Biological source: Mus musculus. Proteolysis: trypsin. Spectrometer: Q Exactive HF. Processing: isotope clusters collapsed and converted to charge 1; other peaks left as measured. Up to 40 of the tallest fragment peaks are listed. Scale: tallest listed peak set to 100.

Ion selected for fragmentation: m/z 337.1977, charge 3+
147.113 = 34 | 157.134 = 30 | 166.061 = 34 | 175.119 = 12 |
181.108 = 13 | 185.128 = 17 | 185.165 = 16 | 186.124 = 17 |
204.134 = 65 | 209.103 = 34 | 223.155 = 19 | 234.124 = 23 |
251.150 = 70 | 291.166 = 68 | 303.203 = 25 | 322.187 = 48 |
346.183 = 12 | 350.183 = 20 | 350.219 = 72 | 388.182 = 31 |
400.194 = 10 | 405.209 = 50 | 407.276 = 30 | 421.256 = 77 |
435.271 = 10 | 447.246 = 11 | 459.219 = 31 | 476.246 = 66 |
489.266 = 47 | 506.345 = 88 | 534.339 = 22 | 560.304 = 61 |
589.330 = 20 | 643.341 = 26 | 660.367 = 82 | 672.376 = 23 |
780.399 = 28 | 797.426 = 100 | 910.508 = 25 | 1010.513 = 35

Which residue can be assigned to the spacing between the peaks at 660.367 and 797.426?
They sit 137.059 apart, and that matches histidine (H) (residue mass 137.059).

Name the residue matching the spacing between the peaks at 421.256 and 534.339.
The spacing comes out at 113.083. That corresponds to leucine or isoleucine (L/I), residue mass 113.084.

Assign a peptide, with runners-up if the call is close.
VIHAIANSGK (99%)

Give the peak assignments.
y1: 147.113
y2: 204.134
y3: 291.166
y4: 405.209
y5: 476.246
y6: 589.330
y7: 660.367
y8: 797.426
y9: 910.508
b3: 350.219
b4: 421.256
b5: 534.339
y2-18: 186.124
y4-17: 388.182
y5-17: 459.219
y7-17: 643.341
y8-17: 780.399
y9-17^2+: 447.246
a2: 185.165
a5: 506.345
int. AI-28: 157.134
int. HA-28: 181.108
int. AI: 185.128
int. HA: 209.103
int. IH-28: 223.155
int. IH: 251.150
int. IHA: 322.187
int. IHAI: 435.271